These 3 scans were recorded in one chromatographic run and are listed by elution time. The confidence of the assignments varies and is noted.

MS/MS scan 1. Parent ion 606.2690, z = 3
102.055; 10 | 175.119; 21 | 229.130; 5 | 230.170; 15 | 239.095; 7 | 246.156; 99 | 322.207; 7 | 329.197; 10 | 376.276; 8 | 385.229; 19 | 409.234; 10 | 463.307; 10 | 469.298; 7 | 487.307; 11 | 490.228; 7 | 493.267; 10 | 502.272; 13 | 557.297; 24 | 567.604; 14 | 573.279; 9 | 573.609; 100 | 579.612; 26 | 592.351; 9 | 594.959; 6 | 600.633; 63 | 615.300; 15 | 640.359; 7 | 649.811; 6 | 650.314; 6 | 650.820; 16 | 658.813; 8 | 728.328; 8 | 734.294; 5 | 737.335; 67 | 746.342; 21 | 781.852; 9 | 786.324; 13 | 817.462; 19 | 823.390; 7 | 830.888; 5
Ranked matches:
1. [TMT6plex]-ASVRGS[Phospho]SEEDEDAR [fairly high]
2. [TMT6plex]-ASVRGSS[Phospho]EEDEDAR [very low]
Calculated monoisotopic mass: 1815.7839 Da | Source protein: LEM domain-containing protein 2 (LEMD2, Q8NC56) | Location: 133-146 | Observed mass: 1815.785 Da
Peak assignments (top candidate):
102.055; 10 [E immonium] | 175.119; 21 [y1] | 229.130; 5 [y2-NH3] | 230.170; 15 [tag ion] | 239.095; 7 [n/a] | 246.156; 99 [y2] | 322.207; 7 [b4 2+] | 329.197; 10 [n/a] | 376.276; 8 [n/a] | 385.229; 19 [b6-H3PO4 2+] | 409.234; 10 [n/a] | 463.307; 10 [n/a] | 469.298; 7 [b3-H2O] | 487.307; 11 [b3] | 490.228; 7 [y4] | 493.267; 10 [b8-H3PO4 2+] | 502.272; 13 [n/a] | 557.297; 24 [n/a] | 567.604; 14 [n/a] | 573.279; 9 [n/a] | 573.609; 100 [precursor-H3PO4 3+] | 579.612; 26 [n/a] | 592.351; 9 [n/a] | 594.959; 6 [n/a] | 600.633; 63 [n/a] | 615.300; 15 [b10-H3PO4 2+] | 640.359; 7 [n/a] | 649.811; 6 [n/a] | 650.314; 6 [n/a] | 650.820; 16 [n/a] | 658.813; 8 [n/a] | 728.328; 8 [n/a] | 734.294; 5 [y6] | 737.335; 67 [b12-H3PO4 2+] | 746.342; 21 [n/a] | 781.852; 9 [n/a] | 786.324; 13 [b12 2+] | 817.462; 19 [n/a] | 823.390; 7 [n/a] | 830.888; 5 [n/a]

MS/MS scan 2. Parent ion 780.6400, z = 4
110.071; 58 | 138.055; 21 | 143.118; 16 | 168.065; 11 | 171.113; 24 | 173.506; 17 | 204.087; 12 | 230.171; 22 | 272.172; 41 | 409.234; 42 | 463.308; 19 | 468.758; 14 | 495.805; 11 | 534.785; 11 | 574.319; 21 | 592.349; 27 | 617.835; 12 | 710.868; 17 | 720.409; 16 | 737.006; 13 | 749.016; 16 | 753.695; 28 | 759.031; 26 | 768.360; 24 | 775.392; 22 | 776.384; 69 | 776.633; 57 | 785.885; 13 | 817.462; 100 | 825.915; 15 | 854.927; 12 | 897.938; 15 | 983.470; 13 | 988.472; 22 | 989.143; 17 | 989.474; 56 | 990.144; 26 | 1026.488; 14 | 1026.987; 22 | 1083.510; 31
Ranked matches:
1. [TMT6plex]-EK[TMT6plex]SSQESGEETGSQENHPQESK[TMT6plex] [high]
Calculated monoisotopic mass: 3118.5259 Da | Source protein: Secretogranin-1 (CHGB, P05060) | Location: 233-254 | Observed mass: 3118.531 Da
Peak assignments:
110.071; 58 [H immonium] | 138.055; 21 [n/a] | 143.118; 16 [n/a] | 168.065; 11 [n/a] | 171.113; 24 [n/a] | 173.506; 17 [n/a] | 204.087; 12 [n/a] | 230.171; 22 [tag ion] | 272.172; 41 [n/a] | 409.234; 42 [y5 2+] | 463.308; 19 [y2] | 468.758; 14 [y6-H2O 2+] | 495.805; 11 [n/a] | 534.785; 11 [y7 2+] | 574.319; 21 [b6 2+] | 592.349; 27 [y3] | 617.835; 12 [b7 2+] | 710.868; 17 [b9 2+] | 720.409; 16 [y4] | 737.006; 13 [n/a] | 749.016; 16 [n/a] | 753.695; 28 [n/a] | 759.031; 26 [n/a] | 768.360; 24 [b17 3+] | 775.392; 22 [b10 2+] | 776.384; 69 [precursor-NH3 4+] | 776.633; 57 [precursor-NH3 4+ isotope] | 785.885; 13 [y12 2+] | 817.462; 100 [y5] | 825.915; 15 [b11 2+] | 854.927; 12 [n/a] | 897.938; 15 [b13 2+] | 983.470; 13 [n/a] | 988.472; 22 [n/a] | 989.143; 17 [n/a] | 989.474; 56 [n/a] | 990.144; 26 [n/a] | 1026.488; 14 [b15 2+] | 1026.987; 22 [b15 2+ isotope] | 1083.510; 31 [b16 2+]

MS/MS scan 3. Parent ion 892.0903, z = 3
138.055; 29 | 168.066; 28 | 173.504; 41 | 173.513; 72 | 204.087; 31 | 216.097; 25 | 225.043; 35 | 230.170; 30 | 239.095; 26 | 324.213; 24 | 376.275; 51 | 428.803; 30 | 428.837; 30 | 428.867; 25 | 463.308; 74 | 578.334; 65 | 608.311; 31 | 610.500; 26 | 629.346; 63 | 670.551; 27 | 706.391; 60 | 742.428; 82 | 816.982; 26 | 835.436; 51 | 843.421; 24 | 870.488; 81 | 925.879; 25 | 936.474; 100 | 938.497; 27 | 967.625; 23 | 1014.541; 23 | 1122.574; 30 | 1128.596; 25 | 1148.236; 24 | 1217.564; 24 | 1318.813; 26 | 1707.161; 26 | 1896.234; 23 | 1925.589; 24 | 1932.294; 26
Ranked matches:
1. [TMT6plex]-VDNALQSGNSQES[Phospho]VTEQDSK[TMT6plex] [low]
2. [TMT6plex]-VDNALQSGNS[Phospho]QESVTEQDSK[TMT6plex] [low]
Observed mass: 2673.249 Da
Peak assignments (top candidate):
138.055; 29 [n/a] | 168.066; 28 [n/a] | 173.504; 41 [n/a] | 173.513; 72 [n/a] | 204.087; 31 [n/a] | 216.097; 25 [QS internal] | 225.043; 35 [n/a] | 230.170; 30 [tag ion] | 239.095; 26 [n/a] | 324.213; 24 [n/a] | 376.275; 51 [y1] | 428.803; 30 [n/a] | 428.837; 30 [n/a] | 428.867; 25 [n/a] | 463.308; 74 [y2] | 578.334; 65 [y3] | 608.311; 31 [n/a] | 610.500; 26 [n/a] | 629.346; 63 [b4] | 670.551; 27 [n/a] | 706.391; 60 [y4] | 742.428; 82 [b5] | 816.982; 26 [n/a] | 835.436; 51 [y5] | 843.421; 24 [n/a] | 870.488; 81 [b6] | 925.879; 25 [n/a] | 936.474; 100 [y6] | 938.497; 27 [n/a] | 967.625; 23 [n/a] | 1014.541; 23 [b8] | 1122.574; 30 [n/a] | 1128.596; 25 [n/a] | 1148.236; 24 [n/a] | 1217.564; 24 [n/a] | 1318.813; 26 [n/a] | 1707.161; 26 [n/a] | 1896.234; 23 [n/a] | 1925.589; 24 [n/a] | 1932.294; 26 [n/a]

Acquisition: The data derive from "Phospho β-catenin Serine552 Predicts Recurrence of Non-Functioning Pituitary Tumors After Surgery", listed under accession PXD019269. The specimen is from Homo sapiens. The enzyme used for digestion was trypsin. Fragment spectra were generated by HCD and measured on LTQ Orbitrap.